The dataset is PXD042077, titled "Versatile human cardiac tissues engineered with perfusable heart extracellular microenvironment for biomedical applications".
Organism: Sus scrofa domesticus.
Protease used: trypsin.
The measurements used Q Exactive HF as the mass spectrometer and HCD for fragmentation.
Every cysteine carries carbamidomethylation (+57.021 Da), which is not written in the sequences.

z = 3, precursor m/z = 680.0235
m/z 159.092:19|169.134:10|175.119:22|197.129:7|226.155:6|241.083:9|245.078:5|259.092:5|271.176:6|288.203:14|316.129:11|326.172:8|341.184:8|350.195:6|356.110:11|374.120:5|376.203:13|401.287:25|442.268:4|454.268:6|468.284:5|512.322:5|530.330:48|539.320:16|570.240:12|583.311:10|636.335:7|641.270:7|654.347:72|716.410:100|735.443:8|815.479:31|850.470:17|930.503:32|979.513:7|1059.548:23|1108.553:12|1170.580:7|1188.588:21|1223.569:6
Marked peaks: [(175.119, "y_1 +R"), (288.203, "y_2 +L"), (401.287, "y_3 +I"), (530.330, "y_4 +E"), (716.410, "y_5 +W"), (815.479, "y_6 +V"), (930.503, "y_7 +D"), (1059.548, "y_8 +E"), (1188.588, "y_9 +E"), (341.184, "b_3 +DPK"), (454.268, "b_4 +L"), (583.311, "b_5 +E"), (654.347, "b_6 +A"), (376.203, "b_7^2 +P"), (850.470, "b_8 +V"), (979.513, "b_9 +E"), (1108.553, "b_10 +E"), (1223.569, "b_11 +D"), (271.176, "y_2-NH3"), (512.322, "y_4-H2O"), (350.195, "y_5-NH3^2"), (1170.580, "y_9-H2O"), (636.335, "b_6-H2O"), (169.134, "internal PV-CO"), (197.129, "internal PV"), (226.155, "internal PK"), (241.083, "internal EE-H2O"), (245.078, "internal ED"), (259.092, "internal EE"), (316.129, "internal WE"), (326.172, "internal PVE"), (356.110, "internal EED-H2O"), (374.120, "internal EED"), (442.268, "internal KLEA"), (468.284, "internal PKLE"), (539.320, "internal PKLEA"), (570.240, "internal PVEED"), (159.092, "imm(W)")]
Leading candidate: DPKLEAPVEEDVWEILR (high)
Elemental formula: C92H144N22O30; Mass error: +3.3 ppm; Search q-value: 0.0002; Neutral mass: 2037.049 Da